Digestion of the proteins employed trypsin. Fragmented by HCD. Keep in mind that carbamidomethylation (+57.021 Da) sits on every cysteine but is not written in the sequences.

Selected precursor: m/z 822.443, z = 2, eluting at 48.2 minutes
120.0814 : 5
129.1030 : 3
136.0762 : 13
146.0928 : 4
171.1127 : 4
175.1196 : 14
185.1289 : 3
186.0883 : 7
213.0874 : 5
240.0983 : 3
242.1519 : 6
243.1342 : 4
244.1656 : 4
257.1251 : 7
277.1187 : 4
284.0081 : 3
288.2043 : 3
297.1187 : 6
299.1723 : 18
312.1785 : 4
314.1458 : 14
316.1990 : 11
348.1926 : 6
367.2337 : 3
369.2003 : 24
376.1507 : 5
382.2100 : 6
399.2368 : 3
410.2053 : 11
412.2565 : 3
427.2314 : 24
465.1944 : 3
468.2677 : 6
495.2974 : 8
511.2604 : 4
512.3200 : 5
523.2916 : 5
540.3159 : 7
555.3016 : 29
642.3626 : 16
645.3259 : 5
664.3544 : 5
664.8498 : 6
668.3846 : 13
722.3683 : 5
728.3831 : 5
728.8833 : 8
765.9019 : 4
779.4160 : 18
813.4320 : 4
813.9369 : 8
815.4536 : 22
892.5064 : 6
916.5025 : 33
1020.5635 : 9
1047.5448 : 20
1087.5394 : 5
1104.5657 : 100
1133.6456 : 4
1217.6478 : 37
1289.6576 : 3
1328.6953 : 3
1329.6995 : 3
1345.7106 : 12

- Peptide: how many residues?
  15 residues.

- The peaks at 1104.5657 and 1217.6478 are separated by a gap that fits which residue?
  The gap amounts to 113.0821; the matching residue is leucine or isoleucine (L/I) at residue mass 113.0841.

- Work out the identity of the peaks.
  y1 +R at 175.1196, y2 +H at 312.1785, y3 +G at 369.2003, y4 +V at 468.2677, y5 +S at 555.3016, y6 +I at 668.3846, y7 +F at 815.4536, y8 +T at 916.5025, y9 +M at 1047.5448, y10 +G at 1104.5657, y11 +L at 1217.6478, y12 +Q at 1345.7106, y14^2+ +GQ at 765.9019, b2 +IG at 171.1127, b3 +Q at 299.1723, b4 +Q at 427.2314, b5 +L at 540.3159, b7 +GM at 728.3831, y10-NH3 at 1087.5394, y12-H2O^2+ at 664.3544, y12-NH3^2+ at 664.8498, b4-NH3 at 410.2053, b5-NH3 at 523.2916, a4 at 399.2368, a5 at 512.3200, precursor-H2O^2+ at 813.4320, internal GQ at 186.0883, internal QL at 242.1519, internal QQ at 257.1251, internal GQQ at 314.1458, internal FIS at 348.1926, immonium F at 120.0814

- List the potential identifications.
  IGQQLGMTFISVGHR
Confidence in the match: very strong

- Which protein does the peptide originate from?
  Lysosomal cobalamin transporter ABCD4 (ABCD4, O14678), residues 565 to 579.

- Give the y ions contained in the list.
  y1, y2, y3, y4, y5, y6, y7, y8, y9, y10, y11, y12 and y14.